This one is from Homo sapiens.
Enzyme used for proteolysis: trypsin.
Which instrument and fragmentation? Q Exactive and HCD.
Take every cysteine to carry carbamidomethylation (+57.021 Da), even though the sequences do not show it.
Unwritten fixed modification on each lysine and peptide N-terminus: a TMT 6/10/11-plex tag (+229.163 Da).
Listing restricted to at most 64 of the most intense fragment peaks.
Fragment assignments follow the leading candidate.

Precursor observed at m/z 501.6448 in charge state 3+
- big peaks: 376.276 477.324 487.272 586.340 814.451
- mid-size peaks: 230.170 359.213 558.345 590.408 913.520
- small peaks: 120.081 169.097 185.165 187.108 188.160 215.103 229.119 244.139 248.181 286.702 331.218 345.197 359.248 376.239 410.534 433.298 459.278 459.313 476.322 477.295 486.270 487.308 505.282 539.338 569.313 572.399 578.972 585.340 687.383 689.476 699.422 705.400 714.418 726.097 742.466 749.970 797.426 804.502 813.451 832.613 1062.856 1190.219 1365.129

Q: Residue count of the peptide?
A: 9 residues.

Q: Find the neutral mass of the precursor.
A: 1501.913 Da, which is the difference m/z − 1.00728 multiplied by 3.

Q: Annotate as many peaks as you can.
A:
m/z 376.28: y1
m/z 477.32: y2
m/z 590.41: y3
m/z 689.48: y4
m/z 804.50: y5
m/z 359.21: b1
m/z 487.27: b2
m/z 586.34: b3
m/z 699.42: b4
m/z 814.45: b5
m/z 913.52: b6
m/z 359.25: y1-NH3
m/z 459.31: y2-H2O
m/z 572.40: y3-H2O
m/z 286.70: y3-H2O++
m/z 569.31: b3-NH3
m/z 797.43: b5-NH3
m/z 331.22: a1
m/z 459.28: a2
m/z 558.35: a3
m/z 187.11: internal DV-CO
m/z 215.10: internal DV
m/z 229.12: internal LD
m/z 230.17: intact tag

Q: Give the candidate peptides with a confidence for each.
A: EQVLDVLTK
Reliability: confident, 99%
Lower-ranked matches: -

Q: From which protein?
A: NAD-capped RNA hydrolase NUDT12 (NUDT12, Q9BQG2), residues 425 to 433.